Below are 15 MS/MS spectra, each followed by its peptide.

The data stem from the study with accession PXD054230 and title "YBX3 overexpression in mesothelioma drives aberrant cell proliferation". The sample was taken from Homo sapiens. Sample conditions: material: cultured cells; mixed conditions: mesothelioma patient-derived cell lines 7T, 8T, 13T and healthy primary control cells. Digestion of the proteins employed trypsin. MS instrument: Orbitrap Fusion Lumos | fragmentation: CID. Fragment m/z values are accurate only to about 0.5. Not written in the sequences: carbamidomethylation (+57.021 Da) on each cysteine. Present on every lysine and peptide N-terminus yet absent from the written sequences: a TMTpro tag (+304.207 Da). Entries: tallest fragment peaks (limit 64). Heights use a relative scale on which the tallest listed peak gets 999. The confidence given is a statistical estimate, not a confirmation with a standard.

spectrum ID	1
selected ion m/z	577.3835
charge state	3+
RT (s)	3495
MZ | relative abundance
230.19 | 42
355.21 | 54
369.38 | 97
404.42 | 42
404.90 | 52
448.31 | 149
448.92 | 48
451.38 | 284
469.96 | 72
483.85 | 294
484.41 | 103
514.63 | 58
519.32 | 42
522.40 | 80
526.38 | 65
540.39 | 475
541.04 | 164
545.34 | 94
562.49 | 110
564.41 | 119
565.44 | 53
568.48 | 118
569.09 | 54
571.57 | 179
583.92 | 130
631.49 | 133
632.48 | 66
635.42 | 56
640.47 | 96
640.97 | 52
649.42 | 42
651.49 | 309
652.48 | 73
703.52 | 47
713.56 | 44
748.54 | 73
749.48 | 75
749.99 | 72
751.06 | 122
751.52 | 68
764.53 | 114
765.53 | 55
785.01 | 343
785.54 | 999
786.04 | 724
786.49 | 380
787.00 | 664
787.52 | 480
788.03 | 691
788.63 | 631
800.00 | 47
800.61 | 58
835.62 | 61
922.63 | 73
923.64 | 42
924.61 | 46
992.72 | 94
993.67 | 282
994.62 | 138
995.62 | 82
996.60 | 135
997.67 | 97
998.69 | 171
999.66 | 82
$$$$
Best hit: KASAISIK
Estimated confidence: near certain
Other possibilities: n/a
Ions assigned:
451.38	y(1) +K
564.41	y(2) +I
651.49	y(3) +S
764.53	y(4) +I
835.62	y(5) +A
922.63	y(6) +S
993.67	y(7) +A
369.38	b(1)^2+ +K
404.90	b(2)^2+ +A
448.31	b(3)^2+ +S
483.85	b(4)^2+ +A
540.39	b(5)^2+ +I
583.92	b(6)^2+ +S
640.47	b(7)^2+ +I
631.49	b(7)-H2O^2+
571.57	precursor-H2O^3+
565.44	y(2) isotope
652.48	y(3) isotope
765.53	y(4) isotope
923.64	y(6) isotope
994.62	y(7) isotope

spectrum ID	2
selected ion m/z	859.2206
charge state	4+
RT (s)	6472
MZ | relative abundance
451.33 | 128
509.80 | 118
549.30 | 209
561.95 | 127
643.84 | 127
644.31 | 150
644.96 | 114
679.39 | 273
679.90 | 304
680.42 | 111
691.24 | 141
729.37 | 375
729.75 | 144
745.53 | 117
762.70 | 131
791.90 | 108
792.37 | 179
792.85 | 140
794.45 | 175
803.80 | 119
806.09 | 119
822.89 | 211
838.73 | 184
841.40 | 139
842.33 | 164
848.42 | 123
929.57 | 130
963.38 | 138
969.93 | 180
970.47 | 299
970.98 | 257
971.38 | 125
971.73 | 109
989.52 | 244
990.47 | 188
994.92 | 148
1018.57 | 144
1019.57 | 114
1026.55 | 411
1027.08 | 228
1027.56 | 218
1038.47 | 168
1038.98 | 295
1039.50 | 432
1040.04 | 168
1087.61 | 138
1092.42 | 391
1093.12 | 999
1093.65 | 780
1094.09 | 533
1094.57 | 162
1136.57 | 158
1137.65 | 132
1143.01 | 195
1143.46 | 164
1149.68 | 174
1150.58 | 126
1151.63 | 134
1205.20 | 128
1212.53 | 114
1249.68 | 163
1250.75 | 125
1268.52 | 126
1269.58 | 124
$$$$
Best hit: MLPVDEFLPVMFDKHPVSEYK
Estimated confidence: very likely
Other possibilities: n/a
Ions assigned:
451.33	y(1) +K
1026.55	y(6)
994.92	y(11)^2+
1093.12	y(13)^2+ +PV
729.37	y(13)^3+
1149.68	y(14)^2+ +L
549.30	b(2) +ML
745.53	b(4) +PV
989.52	b(6) +DE
1136.57	b(7) +F
1249.68	b(8) +L
929.57	y(5) or y(10)^2+
990.47	b(6) isotope
1137.65	b(7) isotope
1250.75	b(8) isotope

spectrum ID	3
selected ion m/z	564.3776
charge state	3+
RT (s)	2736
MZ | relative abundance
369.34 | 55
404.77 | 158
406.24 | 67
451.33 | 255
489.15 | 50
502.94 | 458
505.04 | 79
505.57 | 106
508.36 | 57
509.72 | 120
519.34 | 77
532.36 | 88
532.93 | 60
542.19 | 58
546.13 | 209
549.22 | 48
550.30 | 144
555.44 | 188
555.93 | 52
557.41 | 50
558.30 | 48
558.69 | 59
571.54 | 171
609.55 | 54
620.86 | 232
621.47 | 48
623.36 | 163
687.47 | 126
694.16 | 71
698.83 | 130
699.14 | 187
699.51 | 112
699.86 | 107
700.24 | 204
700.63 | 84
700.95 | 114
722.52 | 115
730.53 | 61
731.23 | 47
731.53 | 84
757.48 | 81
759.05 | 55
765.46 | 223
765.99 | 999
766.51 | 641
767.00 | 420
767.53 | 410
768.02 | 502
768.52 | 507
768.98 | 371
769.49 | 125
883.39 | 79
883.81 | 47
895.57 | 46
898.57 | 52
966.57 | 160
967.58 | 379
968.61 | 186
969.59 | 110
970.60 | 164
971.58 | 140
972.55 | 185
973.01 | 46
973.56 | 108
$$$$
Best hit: KAPVHVK
Estimated confidence: very likely
Other possibilities: n/a
Ions assigned:
451.33	y(1) +K
550.30	y(2) +V
687.47	y(3) +H
369.34	b(1)^2+ +K
404.77	b(2)^2+ +A
502.94	b(4)^2+ +PV
571.54	b(5)^2+ +H
620.86	b(6)^2+ +V
532.36	y(2)-H2O

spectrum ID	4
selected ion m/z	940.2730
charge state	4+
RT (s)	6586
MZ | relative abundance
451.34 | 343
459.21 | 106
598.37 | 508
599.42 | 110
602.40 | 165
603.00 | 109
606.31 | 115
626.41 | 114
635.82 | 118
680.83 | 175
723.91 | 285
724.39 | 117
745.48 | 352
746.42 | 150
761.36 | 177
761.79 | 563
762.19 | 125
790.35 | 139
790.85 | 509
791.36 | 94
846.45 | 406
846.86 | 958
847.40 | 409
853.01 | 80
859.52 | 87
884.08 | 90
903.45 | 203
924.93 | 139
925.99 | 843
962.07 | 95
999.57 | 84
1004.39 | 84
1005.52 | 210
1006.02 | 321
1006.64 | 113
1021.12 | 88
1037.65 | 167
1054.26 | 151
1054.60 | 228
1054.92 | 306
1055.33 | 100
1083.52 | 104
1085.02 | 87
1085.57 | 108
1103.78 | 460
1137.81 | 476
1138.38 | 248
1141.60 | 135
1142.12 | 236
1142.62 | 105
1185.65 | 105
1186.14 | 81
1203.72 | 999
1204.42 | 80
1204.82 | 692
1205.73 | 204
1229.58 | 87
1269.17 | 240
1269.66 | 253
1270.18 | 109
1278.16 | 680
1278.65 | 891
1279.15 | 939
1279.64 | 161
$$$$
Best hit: LEAEGVPEVSEKYEISSVPTFLFFK
Estimated confidence: very likely
Other possibilities: n/a
Ions assigned:
451.34	y(1) +K
598.37	y(2) +F
745.48	y(3) +F
1005.52	y(5) +FL
1203.72	y(7) +PT
602.40	y(7)^2+
903.45	b(6)
1085.57	b(14)^2+
1142.12	b(15)^2+ +I
1278.65	b(18)^2+ +SSV
1269.17	b(18)-H2O^2+
599.42	y(2) isotope
746.42	y(3) isotope

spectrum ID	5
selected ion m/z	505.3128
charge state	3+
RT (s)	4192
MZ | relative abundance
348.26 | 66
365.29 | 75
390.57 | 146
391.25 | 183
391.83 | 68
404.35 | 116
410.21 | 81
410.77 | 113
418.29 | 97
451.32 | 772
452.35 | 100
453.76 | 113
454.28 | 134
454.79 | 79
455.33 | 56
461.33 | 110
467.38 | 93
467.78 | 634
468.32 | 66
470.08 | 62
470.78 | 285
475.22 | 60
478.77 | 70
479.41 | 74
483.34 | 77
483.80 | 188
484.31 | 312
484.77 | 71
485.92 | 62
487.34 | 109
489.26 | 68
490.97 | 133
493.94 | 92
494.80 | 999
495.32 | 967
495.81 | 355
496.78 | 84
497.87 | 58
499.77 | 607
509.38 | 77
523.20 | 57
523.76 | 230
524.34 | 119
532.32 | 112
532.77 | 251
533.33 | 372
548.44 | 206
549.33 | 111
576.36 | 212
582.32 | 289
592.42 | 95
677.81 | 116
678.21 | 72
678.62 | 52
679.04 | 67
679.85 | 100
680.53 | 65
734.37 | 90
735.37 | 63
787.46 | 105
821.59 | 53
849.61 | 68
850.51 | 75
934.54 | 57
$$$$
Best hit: YNVTAIPK
Estimated confidence: very likely
Other possibilities: n/a
Ions assigned:
451.32	y(1) +K
548.44	y(2) +P
582.32	b(2) +YN
391.83	b(4)^2+ +VT
483.80	b(6)^2+ +AI
532.77	b(7)^2+ +P
418.29	b(5)-H2O^2+
452.35	y(1) isotope

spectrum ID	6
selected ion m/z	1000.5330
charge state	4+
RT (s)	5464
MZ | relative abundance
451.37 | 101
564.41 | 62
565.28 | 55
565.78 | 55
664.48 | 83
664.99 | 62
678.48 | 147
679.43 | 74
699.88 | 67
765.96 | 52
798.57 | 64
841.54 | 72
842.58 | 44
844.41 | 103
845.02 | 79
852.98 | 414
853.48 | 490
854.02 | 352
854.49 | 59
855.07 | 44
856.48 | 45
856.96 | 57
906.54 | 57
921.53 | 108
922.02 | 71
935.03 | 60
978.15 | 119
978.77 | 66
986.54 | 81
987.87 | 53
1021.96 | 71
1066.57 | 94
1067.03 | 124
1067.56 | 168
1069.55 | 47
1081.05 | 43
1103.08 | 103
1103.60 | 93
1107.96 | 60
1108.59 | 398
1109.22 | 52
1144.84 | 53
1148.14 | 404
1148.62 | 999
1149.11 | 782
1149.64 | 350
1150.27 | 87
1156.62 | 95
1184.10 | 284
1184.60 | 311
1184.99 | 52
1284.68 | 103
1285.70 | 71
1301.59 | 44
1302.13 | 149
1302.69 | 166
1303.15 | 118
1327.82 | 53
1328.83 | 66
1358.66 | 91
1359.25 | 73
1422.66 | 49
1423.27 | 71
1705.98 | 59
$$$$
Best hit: KYLAGADPSTVEMCYPPIIQSGGNYNLK
Estimated confidence: very likely
Other possibilities: n/a
Ions assigned:
451.37	y(1) +K
564.41	y(2) +L
678.48	y(3) +N
841.54	y(4) +Y
1069.55	y(7) +GGN
1156.62	y(8) +S
1284.68	y(9) +Q
853.48	y(13)^2+
1144.84	y(17)^2+
1327.82	b(7)
664.48	b(7)^2+
856.48	b(11)^2+
986.54	b(13)^2+ +EM
1067.03	b(14)^2+ +C
1148.14	b(15)^2+ +Y
1302.13	b(18)^2+ +PPI
1358.66	b(19)^2+ +I
1067.56	b(4)-NH3
679.43	y(3) isotope
842.58	y(4) isotope
1285.70	y(9) isotope

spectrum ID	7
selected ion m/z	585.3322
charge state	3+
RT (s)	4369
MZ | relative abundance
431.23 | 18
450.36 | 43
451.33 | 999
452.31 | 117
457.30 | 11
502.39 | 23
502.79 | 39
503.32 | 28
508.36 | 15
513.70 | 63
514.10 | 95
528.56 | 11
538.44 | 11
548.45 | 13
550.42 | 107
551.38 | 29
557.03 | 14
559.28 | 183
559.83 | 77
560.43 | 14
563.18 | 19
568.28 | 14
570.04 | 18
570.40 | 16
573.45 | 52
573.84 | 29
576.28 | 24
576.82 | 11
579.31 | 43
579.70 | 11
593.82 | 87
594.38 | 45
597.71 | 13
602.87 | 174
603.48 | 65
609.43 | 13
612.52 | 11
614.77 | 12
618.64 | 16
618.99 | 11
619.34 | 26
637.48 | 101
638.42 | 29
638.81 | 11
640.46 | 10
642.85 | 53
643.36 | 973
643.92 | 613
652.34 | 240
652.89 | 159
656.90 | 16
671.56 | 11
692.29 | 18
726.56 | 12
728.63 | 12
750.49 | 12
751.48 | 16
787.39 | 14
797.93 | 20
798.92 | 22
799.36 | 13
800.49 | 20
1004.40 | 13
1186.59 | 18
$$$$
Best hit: FTYAGCLSVK
Estimated confidence: near certain
Other possibilities: n/a
Ions assigned:
451.33	y(1) +K
550.42	y(2) +V
637.48	y(3) +S
502.79	b(6)^2+
559.28	b(7)^2+ +L
602.87	b(8)^2+ +S
619.34	y(3)-H2O
642.85	y(9)-H2O^2+
593.82	b(8)-H2O^2+
652.34	b(9)^2+ or y(9)^2+
551.38	y(2) isotope
638.42	y(3) isotope

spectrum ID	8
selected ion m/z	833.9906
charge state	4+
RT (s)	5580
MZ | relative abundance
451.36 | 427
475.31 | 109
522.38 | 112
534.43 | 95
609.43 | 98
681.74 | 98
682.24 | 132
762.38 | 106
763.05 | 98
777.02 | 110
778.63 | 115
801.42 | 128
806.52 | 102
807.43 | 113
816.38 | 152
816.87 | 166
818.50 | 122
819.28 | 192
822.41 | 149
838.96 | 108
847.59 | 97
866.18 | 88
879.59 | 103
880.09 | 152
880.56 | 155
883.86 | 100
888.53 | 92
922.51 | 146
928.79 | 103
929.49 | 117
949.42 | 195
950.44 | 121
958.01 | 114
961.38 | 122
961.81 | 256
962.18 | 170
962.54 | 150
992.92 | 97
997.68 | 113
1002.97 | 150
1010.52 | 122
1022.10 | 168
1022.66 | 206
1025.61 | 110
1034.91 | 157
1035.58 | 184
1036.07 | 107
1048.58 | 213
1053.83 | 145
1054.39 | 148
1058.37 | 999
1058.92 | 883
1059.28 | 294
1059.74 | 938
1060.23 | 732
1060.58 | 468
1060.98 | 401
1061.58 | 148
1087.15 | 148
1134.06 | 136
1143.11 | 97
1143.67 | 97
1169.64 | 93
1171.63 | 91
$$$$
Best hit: EVTWEVLEGEVEKEALKK
Estimated confidence: near certain
Other possibilities: n/a
Ions assigned:
451.36	y(1) +K
1022.10	y(10)^2+
1143.11	y(12)^2+ +LE
949.42	b(5)
1048.58	b(6) +V
1060.23	b(13)-H2O^2+
950.44	b(5) isotope

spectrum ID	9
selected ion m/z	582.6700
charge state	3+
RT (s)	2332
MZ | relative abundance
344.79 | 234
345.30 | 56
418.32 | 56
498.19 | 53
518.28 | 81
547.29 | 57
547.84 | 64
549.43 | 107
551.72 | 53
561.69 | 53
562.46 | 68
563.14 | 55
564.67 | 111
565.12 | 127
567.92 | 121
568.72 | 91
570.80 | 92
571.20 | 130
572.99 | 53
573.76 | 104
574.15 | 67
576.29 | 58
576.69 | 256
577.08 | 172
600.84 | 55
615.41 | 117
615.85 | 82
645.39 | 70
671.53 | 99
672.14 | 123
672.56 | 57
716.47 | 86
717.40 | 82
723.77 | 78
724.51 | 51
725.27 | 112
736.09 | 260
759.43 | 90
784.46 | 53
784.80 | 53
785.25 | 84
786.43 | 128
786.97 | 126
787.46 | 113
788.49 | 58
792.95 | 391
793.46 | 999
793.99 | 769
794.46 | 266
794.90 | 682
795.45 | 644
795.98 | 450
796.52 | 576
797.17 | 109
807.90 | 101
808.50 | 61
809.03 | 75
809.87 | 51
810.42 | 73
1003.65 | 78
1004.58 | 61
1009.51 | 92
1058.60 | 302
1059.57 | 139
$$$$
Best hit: LNRPSSAAQLQTR
Estimated confidence: near certain
Other possibilities: n/a
Ions assigned:
645.39	y(5)
716.47	y(6) +A
1058.60	y(10)
418.32	b(1) +L
344.79	b(3)^2+ +NR
615.41	b(9)^2+
672.14	b(10)^2+ +L
736.09	b(11)^2+ +Q
786.43	b(12)^2+ +T
576.69	precursor-H2O^3+
1059.57	y(10) isotope

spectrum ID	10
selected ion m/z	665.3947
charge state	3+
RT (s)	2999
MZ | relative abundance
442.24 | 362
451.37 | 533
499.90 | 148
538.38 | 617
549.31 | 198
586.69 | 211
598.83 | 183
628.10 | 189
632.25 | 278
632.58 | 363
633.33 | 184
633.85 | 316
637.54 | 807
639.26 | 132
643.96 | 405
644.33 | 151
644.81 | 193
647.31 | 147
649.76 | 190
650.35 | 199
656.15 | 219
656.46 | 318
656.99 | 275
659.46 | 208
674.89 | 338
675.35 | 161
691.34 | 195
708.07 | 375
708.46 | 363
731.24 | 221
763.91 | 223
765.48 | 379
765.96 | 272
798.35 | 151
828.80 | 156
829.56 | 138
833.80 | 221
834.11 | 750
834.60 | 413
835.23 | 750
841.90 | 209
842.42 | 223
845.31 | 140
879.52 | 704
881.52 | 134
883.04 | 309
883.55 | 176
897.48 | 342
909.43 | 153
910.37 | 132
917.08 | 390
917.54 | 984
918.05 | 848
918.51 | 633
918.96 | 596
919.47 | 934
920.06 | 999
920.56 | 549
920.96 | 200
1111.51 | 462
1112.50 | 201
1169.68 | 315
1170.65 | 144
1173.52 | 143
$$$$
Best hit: YNSEVVDKK
Estimated confidence: very likely
Other possibilities: n/a
Ions assigned:
451.37	y(1) +K
883.55	y(2) +K
499.90	y(3)^2+ +D
549.31	y(4)^2+ +V
598.83	y(5)^2+ +V
798.35	b(4)
897.48	b(5) +V
1111.51	b(7) +VD
659.46	precursor-H2O^3+
1112.50	b(7) isotope

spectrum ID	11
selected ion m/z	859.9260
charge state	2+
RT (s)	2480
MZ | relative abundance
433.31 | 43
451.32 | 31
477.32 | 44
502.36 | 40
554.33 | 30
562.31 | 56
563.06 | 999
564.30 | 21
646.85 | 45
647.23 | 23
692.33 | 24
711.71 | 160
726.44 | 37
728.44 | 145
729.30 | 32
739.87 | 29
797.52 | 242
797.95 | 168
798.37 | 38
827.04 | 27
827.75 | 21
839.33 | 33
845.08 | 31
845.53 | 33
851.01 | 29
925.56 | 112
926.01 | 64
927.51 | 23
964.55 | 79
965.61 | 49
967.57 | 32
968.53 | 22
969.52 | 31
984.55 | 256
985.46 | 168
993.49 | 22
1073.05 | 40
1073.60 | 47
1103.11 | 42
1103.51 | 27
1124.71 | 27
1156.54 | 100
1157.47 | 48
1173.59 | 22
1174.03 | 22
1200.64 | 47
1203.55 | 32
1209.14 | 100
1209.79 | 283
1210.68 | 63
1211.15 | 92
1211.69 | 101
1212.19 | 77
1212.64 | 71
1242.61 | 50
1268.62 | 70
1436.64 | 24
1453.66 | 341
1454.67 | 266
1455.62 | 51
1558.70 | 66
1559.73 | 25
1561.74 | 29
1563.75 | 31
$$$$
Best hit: GDSSGEGVCDK
Estimated confidence: very likely
Other possibilities: n/a
Ions assigned:
451.32	y(1) +K
726.44	y(3) +CD
1242.61	y(9)
477.32	b(2) +GD
1268.62	b(10)
851.01	precursor-H2O^2+

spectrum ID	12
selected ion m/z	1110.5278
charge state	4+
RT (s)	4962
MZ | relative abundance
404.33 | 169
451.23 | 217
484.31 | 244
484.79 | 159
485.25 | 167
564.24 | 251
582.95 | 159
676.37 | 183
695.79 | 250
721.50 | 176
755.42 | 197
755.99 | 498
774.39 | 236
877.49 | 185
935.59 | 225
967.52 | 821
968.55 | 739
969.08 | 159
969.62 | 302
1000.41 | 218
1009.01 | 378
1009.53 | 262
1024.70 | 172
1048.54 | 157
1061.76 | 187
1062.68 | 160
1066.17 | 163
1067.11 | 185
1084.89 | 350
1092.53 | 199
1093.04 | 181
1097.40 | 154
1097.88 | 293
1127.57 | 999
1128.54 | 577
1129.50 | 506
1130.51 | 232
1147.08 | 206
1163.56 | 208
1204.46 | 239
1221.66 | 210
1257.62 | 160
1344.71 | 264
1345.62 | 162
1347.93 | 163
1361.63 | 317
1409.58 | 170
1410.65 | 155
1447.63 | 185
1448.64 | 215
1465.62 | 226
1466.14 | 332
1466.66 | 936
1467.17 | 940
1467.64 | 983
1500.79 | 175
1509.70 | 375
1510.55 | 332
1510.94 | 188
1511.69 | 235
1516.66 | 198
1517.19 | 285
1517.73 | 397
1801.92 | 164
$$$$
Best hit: VGSQGSDLDSSATPINTVDVNNESSSEGFICPQCMK
Estimated confidence: very likely
Other possibilities: n/a
Ions assigned:
451.23	y(1) +K
967.52	y(5)
484.31	y(5)^2+
1127.57	y(6) +C
1466.14	y(23)^2+
1516.66	y(24)^2+ +T
404.33	b(1) +V
676.37	b(4) +GSQ
935.59	b(7) +GSD
1048.54	b(8) +L
1163.56	b(9) +D
1509.70	b(13)
1066.17	b(19)-H2O^2+
1517.73	b(28)-H2O^2+
564.24	y(6)^2+ or y(2)-H2O
1128.54	y(6) isotope
1510.55	b(13) isotope

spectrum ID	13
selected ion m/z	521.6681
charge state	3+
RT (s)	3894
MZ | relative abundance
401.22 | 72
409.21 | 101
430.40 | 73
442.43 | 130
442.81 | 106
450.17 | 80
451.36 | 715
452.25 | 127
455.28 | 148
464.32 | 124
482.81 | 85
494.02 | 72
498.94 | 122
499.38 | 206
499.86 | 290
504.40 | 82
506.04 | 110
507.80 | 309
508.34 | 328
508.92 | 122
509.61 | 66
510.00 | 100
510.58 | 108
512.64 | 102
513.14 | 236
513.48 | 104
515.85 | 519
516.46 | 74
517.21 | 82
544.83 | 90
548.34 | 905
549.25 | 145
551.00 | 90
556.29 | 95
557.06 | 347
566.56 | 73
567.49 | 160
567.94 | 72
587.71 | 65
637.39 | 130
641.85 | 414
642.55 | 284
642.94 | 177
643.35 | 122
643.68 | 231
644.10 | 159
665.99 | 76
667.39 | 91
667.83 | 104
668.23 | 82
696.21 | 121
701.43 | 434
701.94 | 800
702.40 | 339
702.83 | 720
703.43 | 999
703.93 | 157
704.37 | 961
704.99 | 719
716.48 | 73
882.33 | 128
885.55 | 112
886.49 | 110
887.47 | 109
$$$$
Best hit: FLLHSLPK
Estimated confidence: very likely
Other possibilities: n/a
Ions assigned:
451.36	y(1) +K
548.34	y(2) +P
885.55	y(5) +HSL
556.29	y(7)^2+ +LL
508.34	b(6)^2+
557.06	b(7)^2+ +P
515.85	precursor-H2O^3+
549.25	y(2) isotope

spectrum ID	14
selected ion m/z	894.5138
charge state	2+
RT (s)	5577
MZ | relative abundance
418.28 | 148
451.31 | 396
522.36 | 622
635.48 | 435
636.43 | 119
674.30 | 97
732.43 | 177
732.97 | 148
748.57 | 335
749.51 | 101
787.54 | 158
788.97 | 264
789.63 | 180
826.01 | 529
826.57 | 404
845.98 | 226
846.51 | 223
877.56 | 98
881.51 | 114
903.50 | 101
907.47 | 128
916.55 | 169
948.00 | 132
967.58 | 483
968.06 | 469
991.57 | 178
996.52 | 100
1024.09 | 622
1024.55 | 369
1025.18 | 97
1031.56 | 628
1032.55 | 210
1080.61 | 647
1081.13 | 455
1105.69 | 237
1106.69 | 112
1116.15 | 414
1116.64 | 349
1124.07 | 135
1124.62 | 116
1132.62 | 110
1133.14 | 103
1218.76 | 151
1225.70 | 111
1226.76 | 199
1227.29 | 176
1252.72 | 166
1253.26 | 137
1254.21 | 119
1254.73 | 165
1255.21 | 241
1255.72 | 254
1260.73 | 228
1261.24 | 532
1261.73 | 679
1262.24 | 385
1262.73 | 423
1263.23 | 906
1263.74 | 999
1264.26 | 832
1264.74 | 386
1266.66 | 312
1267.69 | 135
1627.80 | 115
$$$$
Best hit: VQIFDLMDAK
Estimated confidence: very likely
Other possibilities: n/a
Ions assigned:
451.31	y(1) +K
522.36	y(2) +A
881.51	y(5) +LMD
996.52	y(6) +D
907.47	b(5)
1266.66	b(8) +LMD
1267.69	b(8) isotope

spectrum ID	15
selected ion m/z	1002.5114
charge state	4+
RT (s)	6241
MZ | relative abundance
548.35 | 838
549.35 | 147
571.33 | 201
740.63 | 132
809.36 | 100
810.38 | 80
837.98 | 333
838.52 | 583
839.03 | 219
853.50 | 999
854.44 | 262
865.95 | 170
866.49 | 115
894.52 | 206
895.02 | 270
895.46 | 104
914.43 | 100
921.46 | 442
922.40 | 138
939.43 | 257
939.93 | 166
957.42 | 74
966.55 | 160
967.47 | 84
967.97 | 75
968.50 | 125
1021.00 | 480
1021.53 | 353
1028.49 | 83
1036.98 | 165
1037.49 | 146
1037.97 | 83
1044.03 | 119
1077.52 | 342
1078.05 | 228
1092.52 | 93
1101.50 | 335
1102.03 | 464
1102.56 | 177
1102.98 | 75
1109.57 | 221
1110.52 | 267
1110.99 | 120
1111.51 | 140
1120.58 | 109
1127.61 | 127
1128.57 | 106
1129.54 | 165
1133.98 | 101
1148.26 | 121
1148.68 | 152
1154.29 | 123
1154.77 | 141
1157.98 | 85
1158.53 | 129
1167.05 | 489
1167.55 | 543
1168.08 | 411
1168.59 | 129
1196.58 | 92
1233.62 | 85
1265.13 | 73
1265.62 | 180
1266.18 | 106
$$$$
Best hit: YSSDPTGALTEDSIDDTFLPVPEYINQSVPK
Estimated confidence: very likely
Other possibilities: n/a
Ions assigned:
548.35	y(2) +PK
837.98	y(12)^2+
967.97	y(14)^2+ +FL
1133.98	y(17)^2+ +DDT
1233.62	y(19)^2+ +SI
1196.58	b(9)
1036.98	b(17)^2+
1110.52	b(18)^2+ +F
1167.55	b(19)^2+ +L
1265.13	b(21)^2+ +PV
1101.50	b(18)-H2O^2+
549.35	y(2) isotope